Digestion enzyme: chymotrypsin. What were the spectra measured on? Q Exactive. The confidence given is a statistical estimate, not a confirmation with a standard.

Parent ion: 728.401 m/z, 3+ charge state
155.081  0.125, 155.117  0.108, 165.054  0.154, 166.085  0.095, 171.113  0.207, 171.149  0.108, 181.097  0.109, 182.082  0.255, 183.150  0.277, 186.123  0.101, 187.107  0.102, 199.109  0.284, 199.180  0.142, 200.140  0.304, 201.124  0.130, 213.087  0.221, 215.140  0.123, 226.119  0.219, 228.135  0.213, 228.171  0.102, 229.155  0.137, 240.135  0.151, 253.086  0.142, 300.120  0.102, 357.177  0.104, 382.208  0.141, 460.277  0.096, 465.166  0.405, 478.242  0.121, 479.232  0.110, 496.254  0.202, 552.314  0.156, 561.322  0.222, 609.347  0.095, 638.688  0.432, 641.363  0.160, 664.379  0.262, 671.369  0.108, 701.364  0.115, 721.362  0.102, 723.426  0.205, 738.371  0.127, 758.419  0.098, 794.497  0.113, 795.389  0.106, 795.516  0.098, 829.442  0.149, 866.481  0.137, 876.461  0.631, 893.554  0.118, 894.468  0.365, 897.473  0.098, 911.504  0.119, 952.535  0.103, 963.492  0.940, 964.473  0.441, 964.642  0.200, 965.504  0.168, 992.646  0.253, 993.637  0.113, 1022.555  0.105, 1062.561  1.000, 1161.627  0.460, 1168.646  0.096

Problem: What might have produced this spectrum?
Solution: [Gln->pyro-Glu]-QAAKNLEGVKVVSPDRLNVY - 99%

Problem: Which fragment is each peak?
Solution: 182.082 y1+, 664.379 y5+, 876.461 y7+, 963.492 y8+, 1062.561 y9+, 1161.627 y10+, 382.208 b4+, 496.254 b5+, 609.347 b6+, 738.371 b7+, 795.389 b8+, 894.468 b9+, 1022.555 b10+, 561.322 b11++, 478.242 b5-H2O+, 479.232 b5-NH3+, 721.362 b7-NH3+, 552.314 b11-H2O++, 155.081 a2+, 226.119 a3+, 187.107 VS internal, 200.140 AK internal, 213.087 PD internal, 228.135 NL internal, 228.171 VK internal, 300.120 SPD internal, 357.177 NLE internal

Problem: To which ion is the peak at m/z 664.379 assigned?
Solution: Ion: y5+. m/z: 664.379. Corresponds to the last 5 residues (RLNVY), charge 1+.

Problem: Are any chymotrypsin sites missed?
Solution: Missed cleavage count: 2; located after L6 and L17.

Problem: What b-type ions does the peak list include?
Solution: b4, b5, b6, b7, b8, b9, b10 and b11.